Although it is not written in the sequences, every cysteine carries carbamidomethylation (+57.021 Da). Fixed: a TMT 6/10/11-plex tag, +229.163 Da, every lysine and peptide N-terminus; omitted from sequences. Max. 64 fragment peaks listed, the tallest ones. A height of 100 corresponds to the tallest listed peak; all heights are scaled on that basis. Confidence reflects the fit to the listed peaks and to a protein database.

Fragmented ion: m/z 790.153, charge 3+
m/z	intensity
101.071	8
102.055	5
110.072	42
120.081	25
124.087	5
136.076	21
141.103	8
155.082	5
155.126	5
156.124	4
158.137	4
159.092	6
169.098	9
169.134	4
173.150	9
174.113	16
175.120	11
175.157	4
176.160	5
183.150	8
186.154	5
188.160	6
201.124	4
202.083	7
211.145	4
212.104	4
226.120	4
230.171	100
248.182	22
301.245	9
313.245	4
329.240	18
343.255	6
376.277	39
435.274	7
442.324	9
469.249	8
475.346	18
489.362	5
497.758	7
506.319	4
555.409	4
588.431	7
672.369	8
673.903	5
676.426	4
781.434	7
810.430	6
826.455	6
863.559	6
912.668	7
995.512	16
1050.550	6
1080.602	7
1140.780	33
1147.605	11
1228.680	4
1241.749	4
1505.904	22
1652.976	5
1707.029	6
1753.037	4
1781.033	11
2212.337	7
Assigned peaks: 376.277 = y1 | 475.346 = y2 | 588.431 = y3 | 863.559 = y5 | 1228.680 = y8 | 329.240 = b1 | 442.324 = b2 | 555.409 = b3 | 912.668 = b4 | 1140.780 = b6 | 1505.904 = b9 | 1652.976 = b10 | 1781.033 = b11 | 301.245 = a1 | 1753.037 = a11 | 101.071 = immonium Q | 120.081 = immonium F | 136.076 = immonium Y | 230.171 = cleaved tag
Best match: VILKLDYSDFQIVK (confidence 99%)
PTMs: only the fixed ones
Elemental formula: C104[13C]12H189N20[15N]3O28
Theoretical neutral mass: 2367.4386 Da
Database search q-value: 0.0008
Source protein: Acylphosphatase-1 (ACYP1, P07311)
Residues whose order the peaks leave open: L5-D6, Y7-D9

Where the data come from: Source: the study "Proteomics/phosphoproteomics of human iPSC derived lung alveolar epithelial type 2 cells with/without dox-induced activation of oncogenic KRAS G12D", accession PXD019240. Derived from Homo sapiens. Proteolysis was carried out with trypsin. Instrument = Q Exactive HF-X. Charge deconvolution was applied to those fragments whose charge was readable.